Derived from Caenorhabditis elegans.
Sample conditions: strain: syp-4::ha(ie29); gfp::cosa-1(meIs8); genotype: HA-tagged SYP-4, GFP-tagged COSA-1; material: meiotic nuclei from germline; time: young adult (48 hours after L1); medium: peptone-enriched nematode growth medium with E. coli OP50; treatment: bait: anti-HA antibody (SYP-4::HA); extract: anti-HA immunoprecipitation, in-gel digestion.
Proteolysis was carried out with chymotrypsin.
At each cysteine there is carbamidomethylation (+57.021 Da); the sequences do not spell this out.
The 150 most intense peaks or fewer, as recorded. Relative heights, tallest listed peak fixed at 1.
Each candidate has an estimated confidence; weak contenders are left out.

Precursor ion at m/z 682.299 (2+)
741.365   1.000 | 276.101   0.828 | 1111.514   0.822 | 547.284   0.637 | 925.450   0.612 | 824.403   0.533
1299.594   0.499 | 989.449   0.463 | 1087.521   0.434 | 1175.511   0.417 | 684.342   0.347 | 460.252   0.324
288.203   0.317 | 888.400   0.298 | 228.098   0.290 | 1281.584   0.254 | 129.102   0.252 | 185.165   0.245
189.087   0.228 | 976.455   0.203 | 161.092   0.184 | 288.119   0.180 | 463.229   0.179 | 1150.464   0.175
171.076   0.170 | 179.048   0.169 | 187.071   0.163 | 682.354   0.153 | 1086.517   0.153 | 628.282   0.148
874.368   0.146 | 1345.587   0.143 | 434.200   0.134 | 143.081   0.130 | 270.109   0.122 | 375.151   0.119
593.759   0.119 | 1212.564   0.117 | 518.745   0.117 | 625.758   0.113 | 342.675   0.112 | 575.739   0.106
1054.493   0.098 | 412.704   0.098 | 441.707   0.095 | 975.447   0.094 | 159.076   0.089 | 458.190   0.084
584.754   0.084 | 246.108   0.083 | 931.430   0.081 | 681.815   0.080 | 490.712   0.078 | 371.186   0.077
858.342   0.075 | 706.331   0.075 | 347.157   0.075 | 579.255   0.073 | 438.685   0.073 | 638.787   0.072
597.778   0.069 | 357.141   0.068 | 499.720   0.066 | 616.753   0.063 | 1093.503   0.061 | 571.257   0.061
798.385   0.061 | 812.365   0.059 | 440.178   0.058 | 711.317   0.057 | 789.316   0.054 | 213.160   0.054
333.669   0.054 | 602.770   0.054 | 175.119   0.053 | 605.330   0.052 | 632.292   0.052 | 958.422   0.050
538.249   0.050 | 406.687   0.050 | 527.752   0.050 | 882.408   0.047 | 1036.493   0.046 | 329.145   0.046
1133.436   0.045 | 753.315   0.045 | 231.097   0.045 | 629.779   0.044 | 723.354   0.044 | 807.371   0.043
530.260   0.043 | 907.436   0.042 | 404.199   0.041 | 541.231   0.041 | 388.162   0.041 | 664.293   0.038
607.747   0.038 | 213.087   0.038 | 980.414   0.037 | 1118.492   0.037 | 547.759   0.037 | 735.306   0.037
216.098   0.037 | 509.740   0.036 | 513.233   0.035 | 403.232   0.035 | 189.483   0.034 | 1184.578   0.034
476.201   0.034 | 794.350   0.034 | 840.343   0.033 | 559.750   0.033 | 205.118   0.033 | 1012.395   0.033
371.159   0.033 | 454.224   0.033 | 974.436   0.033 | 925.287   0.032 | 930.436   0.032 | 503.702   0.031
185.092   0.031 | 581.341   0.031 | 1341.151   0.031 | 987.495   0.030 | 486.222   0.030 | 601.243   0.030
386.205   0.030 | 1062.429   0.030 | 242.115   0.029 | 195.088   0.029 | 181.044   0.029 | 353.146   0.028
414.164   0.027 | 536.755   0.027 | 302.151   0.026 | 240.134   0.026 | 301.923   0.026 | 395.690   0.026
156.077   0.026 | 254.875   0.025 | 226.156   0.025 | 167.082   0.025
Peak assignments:
- y7, 741.365
- y11-CH4SO, 1111.514
- y5, 547.284
- y9-CH4SO, 925.450
- y8-CH4SO, 824.403
- y9, 989.449
- y11, 1175.511
- y6, 684.342
- y4, 460.252
- y2, 288.203
- y8, 888.400
- b3-H2O, 228.098
- b2, 189.087
- a2, 161.092
- internal-TGE, 288.119
- b2-H2O, 171.076
- internal-TGE-H2O, 270.109
- b4, 375.151
- y12-CH4SO, 1212.564
- y6++, 342.675
- y10-CH4SO, 1054.493
- b5-H2O, 458.190
- b3, 246.108
- y7++, 371.186
- a4, 347.157
- y11-H2O++, 579.255
- y12++, 638.787
- b4-H2O, 357.141
- b12++, 616.753
- y6-H2O++, 333.669
- y10-CH4SO++, 527.752
- b8-CH4SO, 753.315
- y12-H2O++, 629.779
- y7-H2O, 723.354
- y5-NH3, 530.260
- b12-H2O++, 607.747
- y10, 1118.492
- y3, 403.232
- b5, 476.201
- b9-CH4SO, 840.343
- y10++, 559.750
- b11-CH4SO, 1012.395
- y9-H2O++, 486.222
- y3-NH3, 386.205
Interpretation: STGETM[Oxidation]GHSGDRL
Reliability: 99%
PTMs: oxidation on M6
Protein match: Probable 3-ketoacyl-CoA thiolase (hadb-1, P34255)
Organism: Caenorhabditis elegans
Stretches of unproven order: none